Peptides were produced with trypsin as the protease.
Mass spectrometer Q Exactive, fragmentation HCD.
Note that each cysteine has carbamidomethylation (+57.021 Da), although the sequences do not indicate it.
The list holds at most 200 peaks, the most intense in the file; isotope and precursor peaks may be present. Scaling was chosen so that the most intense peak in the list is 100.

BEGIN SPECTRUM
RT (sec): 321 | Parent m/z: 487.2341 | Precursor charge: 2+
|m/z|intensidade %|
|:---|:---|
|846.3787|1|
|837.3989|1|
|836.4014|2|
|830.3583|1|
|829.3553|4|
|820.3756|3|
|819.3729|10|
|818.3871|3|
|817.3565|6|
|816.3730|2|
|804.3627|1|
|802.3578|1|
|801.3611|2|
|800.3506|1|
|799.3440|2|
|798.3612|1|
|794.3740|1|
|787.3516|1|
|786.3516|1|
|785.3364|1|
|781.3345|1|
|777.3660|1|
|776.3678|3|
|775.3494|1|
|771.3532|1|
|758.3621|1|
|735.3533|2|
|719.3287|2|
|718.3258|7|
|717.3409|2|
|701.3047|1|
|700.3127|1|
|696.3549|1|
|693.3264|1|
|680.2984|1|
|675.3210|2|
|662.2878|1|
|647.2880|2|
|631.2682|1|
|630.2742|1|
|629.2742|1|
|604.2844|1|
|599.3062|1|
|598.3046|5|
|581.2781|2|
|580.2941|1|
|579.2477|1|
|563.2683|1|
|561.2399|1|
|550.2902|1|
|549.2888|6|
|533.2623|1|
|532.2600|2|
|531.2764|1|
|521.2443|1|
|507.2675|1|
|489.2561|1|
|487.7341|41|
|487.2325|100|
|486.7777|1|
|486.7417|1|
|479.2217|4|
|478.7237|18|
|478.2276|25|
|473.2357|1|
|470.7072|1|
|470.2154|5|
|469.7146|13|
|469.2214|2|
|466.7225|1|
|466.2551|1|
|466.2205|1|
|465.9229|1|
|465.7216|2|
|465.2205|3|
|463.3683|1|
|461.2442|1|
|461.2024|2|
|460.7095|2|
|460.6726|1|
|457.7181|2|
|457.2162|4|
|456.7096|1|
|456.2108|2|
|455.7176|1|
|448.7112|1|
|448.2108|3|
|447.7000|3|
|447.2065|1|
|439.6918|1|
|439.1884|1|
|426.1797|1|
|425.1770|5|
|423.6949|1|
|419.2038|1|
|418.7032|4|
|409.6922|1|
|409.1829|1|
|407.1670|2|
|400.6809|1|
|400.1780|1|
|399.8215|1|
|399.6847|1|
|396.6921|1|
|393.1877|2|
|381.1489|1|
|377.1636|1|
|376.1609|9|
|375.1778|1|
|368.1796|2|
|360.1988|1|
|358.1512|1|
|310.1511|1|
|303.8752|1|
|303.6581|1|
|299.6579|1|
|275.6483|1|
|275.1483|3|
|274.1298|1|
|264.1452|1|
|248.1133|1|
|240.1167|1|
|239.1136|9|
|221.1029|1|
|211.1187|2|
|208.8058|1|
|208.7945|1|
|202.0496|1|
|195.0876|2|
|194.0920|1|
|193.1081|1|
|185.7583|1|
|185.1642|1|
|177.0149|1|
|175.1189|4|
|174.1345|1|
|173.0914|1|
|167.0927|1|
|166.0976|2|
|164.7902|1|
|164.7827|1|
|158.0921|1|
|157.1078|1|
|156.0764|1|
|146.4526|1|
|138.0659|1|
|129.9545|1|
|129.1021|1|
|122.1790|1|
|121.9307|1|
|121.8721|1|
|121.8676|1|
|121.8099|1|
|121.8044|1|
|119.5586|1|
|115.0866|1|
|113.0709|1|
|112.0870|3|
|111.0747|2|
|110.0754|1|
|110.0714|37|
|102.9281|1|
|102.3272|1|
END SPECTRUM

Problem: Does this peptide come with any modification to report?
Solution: Yes: dioxidation on W6.

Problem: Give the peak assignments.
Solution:
175.1189: y1 +R
393.1877: y2 +W[+31.9898]
549.2888: y3 +R
735.3533: y5 +AD
368.1796: y5++
836.4014: y6 +T
418.7032: y6++
239.1136: b2 +HT
310.1511: b3 +A
425.1770: b4 +D
581.2781: b5 +R
799.3440: b6 +W[+31.9898]
400.1780: b6++
157.1078: y1-H2O
158.0921: y1-NH3
375.1778: y2-H2O
376.1609: y2-NH3
531.2764: y3-H2O
532.2600: y3-NH3
647.2880: y4-NH3
717.3409: y5-H2O
718.3258: y5-NH3
818.3871: y6-H2O
819.3729: y6-NH3
221.1029: b2-H2O
407.1670: b4-H2O
563.2683: b5-H2O
781.3345: b6-H2O
211.1187: a2
771.3532: a6
478.2276: parent-H2O++
487.2325: parent++
173.0914: internal-TA
561.2399: internal-ADRW[+31.9898]
110.0714: imm. H
112.0870: imm. R-NH3
111.0747: imm. H isotope
240.1167: b2 isotope
377.1636: y2-NH3 isotope
400.6809: b6++ isotope
419.2038: y6++ isotope
426.1797: b4 isotope
487.7341: parent++ isotope
533.2623: y3-NH3 isotope
550.2902: y3 isotope
719.3287: y5-NH3 isotope
800.3506: b6 isotope
820.3756: y6-NH3 isotope
837.3989: y6 isotope

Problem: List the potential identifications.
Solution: HTADRW[+31.9898]R
Estimated probability: 90%
Not ruled out: none

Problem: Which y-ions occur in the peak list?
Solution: y1, y2, y3, y5 and y6.

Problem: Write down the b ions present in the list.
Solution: b2, b3, b4, b5 and b6.

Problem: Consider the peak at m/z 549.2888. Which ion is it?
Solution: At m/z 549.2888 the ion is y3, which denotes the last 3 residues (RWR), charge 1+.